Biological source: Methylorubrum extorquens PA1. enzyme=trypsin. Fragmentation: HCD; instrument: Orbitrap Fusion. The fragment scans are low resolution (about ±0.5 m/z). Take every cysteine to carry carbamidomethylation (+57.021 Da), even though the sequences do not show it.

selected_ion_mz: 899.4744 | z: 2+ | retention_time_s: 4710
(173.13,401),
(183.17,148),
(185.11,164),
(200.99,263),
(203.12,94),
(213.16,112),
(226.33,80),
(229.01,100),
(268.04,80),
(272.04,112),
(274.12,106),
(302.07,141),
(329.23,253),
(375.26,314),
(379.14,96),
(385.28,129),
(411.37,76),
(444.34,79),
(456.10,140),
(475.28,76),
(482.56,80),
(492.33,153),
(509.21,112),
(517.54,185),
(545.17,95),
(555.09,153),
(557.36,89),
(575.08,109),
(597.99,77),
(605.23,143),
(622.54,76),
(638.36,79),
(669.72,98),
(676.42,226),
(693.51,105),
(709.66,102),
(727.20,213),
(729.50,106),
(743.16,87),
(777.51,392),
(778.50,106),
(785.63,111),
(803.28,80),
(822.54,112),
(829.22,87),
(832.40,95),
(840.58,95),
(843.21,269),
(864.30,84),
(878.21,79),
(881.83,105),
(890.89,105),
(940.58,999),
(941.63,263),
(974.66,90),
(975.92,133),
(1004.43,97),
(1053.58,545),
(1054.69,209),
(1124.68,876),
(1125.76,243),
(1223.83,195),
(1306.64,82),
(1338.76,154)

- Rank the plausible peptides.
  TVTTGDVALYTALYGPR
Est. probability: 99%

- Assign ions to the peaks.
  y8 940.58, y10 1124.68, y9 1053.58, a2 173.13, y7 777.51, a4 375.26, y8 iso1 941.63, y3 329.23, y10 iso1 1125.76, y6 676.42, y9 iso1 1054.69, y11 1223.83, y12 1338.76, y4 492.33, b2-H2O 183.17, b3 302.07, b4-H2O 385.28, y7 iso1 778.50, b6-H2O 557.36, b13 1306.64, y4-NH3 475.28

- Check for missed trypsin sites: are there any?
  None were missed.

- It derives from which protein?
  MaoC family dehydratase (KEC54_21300, A0AAX3WCD1), residues 25 to 41; the same sequence is also encoded elsewhere (other genes: 2).

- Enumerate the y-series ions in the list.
  y3, y4, y6, y7, y8, y9, y10, y11 and y12.

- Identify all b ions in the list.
  b3 and b13.